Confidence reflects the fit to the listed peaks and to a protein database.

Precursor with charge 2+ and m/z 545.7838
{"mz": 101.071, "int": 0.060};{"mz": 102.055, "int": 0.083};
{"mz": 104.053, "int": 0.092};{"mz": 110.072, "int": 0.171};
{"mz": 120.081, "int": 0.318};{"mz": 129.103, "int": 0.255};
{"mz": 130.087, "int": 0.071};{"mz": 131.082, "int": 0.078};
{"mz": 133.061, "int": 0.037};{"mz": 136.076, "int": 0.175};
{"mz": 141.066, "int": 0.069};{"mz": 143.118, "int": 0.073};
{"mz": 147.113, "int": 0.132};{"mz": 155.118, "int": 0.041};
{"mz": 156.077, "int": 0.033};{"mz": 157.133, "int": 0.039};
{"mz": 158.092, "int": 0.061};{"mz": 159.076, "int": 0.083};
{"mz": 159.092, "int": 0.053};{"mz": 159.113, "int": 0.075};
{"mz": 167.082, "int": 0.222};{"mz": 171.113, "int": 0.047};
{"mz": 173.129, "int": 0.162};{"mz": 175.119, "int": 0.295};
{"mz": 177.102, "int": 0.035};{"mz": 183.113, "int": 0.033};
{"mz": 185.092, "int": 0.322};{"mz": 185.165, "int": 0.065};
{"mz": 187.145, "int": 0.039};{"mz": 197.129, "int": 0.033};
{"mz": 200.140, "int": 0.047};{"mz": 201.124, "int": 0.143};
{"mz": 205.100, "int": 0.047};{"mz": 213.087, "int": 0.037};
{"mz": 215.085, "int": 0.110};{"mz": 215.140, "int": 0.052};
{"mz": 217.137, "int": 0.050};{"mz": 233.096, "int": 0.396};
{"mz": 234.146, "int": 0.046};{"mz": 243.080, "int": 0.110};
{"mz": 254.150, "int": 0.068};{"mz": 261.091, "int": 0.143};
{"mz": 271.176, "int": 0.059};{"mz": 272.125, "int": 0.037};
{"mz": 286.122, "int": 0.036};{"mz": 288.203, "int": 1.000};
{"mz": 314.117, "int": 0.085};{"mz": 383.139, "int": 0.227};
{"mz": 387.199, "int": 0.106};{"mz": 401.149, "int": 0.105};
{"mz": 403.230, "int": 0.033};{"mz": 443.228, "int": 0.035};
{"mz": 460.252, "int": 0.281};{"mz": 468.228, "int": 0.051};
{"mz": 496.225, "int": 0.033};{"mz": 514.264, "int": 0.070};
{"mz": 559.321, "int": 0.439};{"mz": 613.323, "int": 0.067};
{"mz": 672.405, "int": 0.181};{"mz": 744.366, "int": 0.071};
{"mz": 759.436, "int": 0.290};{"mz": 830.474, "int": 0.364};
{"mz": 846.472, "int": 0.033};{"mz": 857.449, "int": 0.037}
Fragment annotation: 175.119 -> y1, 288.203 -> y2, 403.230 -> y3, 460.252 -> y4, 559.321 -> y5, 672.405 -> y6, 759.436 -> y7, 830.474 -> y8, 261.091 -> b2, 158.092 -> y1-17, 271.176 -> y2-17, 443.228 -> y4-17, 243.080 -> b2-18, 314.117 -> b3-18, 401.149 -> b4-18, 102.055 -> a1, 233.096 -> a2, 131.082 -> internal AS-28, 141.066 -> internal AS-18, 159.076 -> internal AS, 173.129 -> internal SL-28, 183.113 -> internal SL-18, 201.124 -> internal SL, 272.125 -> internal VGD, 104.053 -> imm. M
Possible sequences:
1. EMASLVGDLR, probability 99%
Formula: C45H79N13O16S
Calculated mass: 1089.5488 Da
Precursor mass error: +3.9 ppm
Intensity explained: 57%
Bonds covered: 8 of 9
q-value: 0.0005

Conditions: Origin (species): Drosophila melanogaster. The sample: strain: w1118; material: ovary; genotype: wild type (control); time: 3-5 days old; treatment: Nxf3 immunoprecipitation; extract: anti-Nxf3 immunoprecipitate, on-bead trypsin digest. The peptides result from digestion with trypsin. The spectra come from Q Exactive HF, and fragmentation was by HCD.